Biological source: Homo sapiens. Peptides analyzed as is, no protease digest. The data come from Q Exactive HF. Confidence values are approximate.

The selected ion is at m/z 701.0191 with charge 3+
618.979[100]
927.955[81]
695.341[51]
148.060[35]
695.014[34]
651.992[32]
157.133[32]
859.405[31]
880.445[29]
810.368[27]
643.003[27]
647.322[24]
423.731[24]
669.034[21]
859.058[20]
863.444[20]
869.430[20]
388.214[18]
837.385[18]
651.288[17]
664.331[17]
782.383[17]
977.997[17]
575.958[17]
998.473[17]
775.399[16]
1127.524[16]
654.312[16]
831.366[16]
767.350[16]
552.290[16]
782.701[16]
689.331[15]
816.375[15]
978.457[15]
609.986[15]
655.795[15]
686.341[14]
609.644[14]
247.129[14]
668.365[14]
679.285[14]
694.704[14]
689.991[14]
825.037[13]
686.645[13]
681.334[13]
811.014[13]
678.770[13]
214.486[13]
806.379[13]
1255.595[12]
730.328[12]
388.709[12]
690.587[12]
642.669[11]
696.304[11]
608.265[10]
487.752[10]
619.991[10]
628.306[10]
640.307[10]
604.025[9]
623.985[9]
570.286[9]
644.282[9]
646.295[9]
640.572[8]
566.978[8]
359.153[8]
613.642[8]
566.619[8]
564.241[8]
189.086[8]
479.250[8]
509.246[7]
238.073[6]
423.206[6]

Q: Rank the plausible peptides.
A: [-17.0265]-QERLHKAQEEHRTVEVE
Confidence: confident, 99%

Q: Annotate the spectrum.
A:
| m/z | ion |
|---|---|
| 927.96 | b15²⁺ |
| 695.34 | p-NH3³⁺ |
| 148.06 | y1 |
| 695.01 | p-H2O³⁺ |
| 647.32 | b5 |
| 423.73 | b7²⁺ |
| 863.44 | b14²⁺ |
| 388.21 | b6²⁺ |
| 998.47 | y8 |
| 1127.52 | y9 |
| 552.29 | b9²⁺ |
| 247.13 | y2 |
| 1255.60 | y10 |
| 487.75 | b8²⁺ |
| 628.31 | y10²⁺ |
| 479.25 | b8-NH3²⁺ |
| 423.21 | int(EHR) |

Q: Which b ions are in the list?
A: b5, b6, b7, b8, b9, b14 and b15.

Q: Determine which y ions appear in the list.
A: y1, y2, y8, y9 and y10.